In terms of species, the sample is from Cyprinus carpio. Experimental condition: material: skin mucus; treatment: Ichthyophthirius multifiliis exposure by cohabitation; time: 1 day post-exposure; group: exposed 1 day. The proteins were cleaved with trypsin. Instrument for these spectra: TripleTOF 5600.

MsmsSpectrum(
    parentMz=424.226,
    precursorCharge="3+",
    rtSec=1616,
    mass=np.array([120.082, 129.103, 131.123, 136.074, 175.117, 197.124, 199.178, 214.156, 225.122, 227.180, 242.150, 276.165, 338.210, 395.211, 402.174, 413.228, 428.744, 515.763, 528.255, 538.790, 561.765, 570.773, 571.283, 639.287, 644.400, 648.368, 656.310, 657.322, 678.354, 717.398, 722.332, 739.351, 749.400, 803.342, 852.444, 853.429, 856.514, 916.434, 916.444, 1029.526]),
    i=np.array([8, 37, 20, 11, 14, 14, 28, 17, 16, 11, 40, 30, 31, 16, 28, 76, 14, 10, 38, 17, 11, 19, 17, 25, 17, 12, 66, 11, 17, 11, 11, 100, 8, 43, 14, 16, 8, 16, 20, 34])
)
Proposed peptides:
1. LQLLM(ox)QDHTR (prob. 99%)
Molecular formula: C53H91N17O17S
Matched intensity: 64%
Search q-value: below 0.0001
Peak assignments: 739.35 [y6-CH4SO], 413.23 [y3], 656.31 [y5], 803.34 [y6], 242.15 [b2], 528.26 [y4], 1029.53 [y8], 338.21 [b3-NH3], 276.17 [y2], 402.17 [y6(2+)], 639.29 [y5-NH3], 570.77 [y9-NH3(2+)], 214.16 [a2], 395.21 [y3-H2O], 225.12 [b2-NH3], 916.43 [y7], 175.12 [y1]